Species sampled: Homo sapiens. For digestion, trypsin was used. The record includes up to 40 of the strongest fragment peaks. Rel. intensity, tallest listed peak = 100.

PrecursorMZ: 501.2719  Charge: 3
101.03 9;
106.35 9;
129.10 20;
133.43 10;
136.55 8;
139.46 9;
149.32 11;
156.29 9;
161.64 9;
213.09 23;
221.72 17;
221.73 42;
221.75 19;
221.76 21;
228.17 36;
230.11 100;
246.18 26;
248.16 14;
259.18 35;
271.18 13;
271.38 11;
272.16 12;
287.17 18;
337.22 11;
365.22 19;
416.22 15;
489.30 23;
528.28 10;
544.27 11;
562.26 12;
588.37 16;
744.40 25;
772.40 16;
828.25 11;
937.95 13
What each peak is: 129.10 -> y1-H2O+, 248.16 -> y2+, 259.18 -> a2+, 287.17 -> b2+, 416.22 -> b3+, 489.30 -> y4+, 544.27 -> b4+, 588.37 -> y5+
Top candidate: (+26.02)-FLEQQNQVLQTK
Confidence in the match: highly likely
Other possibilities: nothing close
Calculated monoisotopic mass: 1500.7936 Da
Intensity explained: 23%
Bonds covered: 6 of 11
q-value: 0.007